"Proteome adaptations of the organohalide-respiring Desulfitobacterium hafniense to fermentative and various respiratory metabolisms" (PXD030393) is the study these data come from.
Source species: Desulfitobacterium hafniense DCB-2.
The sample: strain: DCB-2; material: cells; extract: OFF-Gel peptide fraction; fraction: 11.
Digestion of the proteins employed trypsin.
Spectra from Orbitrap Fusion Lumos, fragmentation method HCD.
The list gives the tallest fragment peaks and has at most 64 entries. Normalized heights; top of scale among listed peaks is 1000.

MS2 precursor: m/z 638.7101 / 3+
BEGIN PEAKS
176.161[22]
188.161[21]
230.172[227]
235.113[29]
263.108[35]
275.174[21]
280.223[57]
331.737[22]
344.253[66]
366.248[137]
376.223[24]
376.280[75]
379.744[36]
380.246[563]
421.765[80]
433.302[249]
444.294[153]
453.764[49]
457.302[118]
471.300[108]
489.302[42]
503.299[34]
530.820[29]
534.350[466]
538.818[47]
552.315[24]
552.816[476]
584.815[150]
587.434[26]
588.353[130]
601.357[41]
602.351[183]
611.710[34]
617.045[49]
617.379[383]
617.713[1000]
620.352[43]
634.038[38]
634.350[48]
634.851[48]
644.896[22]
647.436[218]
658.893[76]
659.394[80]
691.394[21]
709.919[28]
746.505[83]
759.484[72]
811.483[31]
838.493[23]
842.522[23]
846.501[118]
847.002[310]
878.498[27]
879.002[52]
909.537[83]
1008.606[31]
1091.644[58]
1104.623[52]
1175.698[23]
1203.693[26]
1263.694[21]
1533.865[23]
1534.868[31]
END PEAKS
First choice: [TMT6plex]-K[TMT6plex]GDM[Oxidation]VM[Dioxidation]VITGK[TMT6plex] [0.90]
Chemical formula: C74[13C]12H151N16[15N]3O24S2; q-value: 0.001; From protein: Large ribosomal subunit protein uL24 (rplX, Q250M1); Position in protein: 12-22; Taxon: Desulfitobacterium hafniense; Observed mass: 1913.108 Da; Stretches of unproven order: G2-D3
Assignments: y(1) (376.280); y(2) (433.302); y(3) (534.350); y(4) (647.436); y(5) (746.505); y(6) (909.537); y(7) (1008.606); b(1) (587.434); b(3) (759.484); b(3) 2+ (380.246); b(4) 2+ (453.764); b(5) 2+ (503.299); b(6) 2+ (584.815); b(7) 2+ (634.350); y(8)-CH4SO (1091.644); y(10)-CH4SO (1263.694); b(4)-CH4SO (842.522); b(6)-CH4SO (1104.623); b(7)-CH4SO (1203.693); prec-CH4SO 3+ (617.379); tag ion (230.172); b(7) 2+ isotope (634.851)